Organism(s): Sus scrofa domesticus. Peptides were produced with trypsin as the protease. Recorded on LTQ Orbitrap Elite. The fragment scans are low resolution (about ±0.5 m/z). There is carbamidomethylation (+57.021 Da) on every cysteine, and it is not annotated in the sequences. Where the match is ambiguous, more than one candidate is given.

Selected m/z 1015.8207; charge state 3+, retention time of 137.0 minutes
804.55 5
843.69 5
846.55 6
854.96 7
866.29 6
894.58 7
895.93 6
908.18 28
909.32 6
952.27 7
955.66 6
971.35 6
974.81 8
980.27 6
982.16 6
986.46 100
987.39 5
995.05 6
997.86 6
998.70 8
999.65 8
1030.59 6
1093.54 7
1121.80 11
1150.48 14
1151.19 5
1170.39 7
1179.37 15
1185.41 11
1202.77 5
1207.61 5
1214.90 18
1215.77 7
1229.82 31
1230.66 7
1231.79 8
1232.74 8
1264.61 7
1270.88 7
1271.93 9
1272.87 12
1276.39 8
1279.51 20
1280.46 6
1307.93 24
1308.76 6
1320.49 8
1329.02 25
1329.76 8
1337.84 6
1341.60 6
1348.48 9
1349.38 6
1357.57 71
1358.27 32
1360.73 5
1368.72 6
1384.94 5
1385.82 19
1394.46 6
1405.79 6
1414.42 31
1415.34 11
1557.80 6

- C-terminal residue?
  Alanine, written A.

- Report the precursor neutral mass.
  Result 3044.440 Da; calc: (m/z − 1.00728) × 3.

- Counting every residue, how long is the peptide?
  The peptide has 28 residues.

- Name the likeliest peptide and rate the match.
  YLIVVTDGHPLEGYKEPCGGLEDAVNEA, confident, 99%

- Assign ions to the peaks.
  y13 (1360.73) | y16++ (854.96) | y21++ (1121.80) | y22++ (1179.37) | y23++ (1229.82) | y24++ (1279.51) | y25++ (1329.02) | b7 (804.55) | b9 (998.70) | b12 (1337.84) | b14 (1557.80) | b16++ (908.18) | b21++ (1150.48) | b22++ (1214.90) | b23++ (1271.93) | b24++ (1307.93) | b25++ (1357.57) | b26++ (1414.42) | b27+++ (986.46)

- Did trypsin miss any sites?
  Missed cleavage count: 1; located after K15.

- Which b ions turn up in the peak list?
  b7, b9, b12, b14, b16, b21, b22, b23, b24, b25, b26 and b27.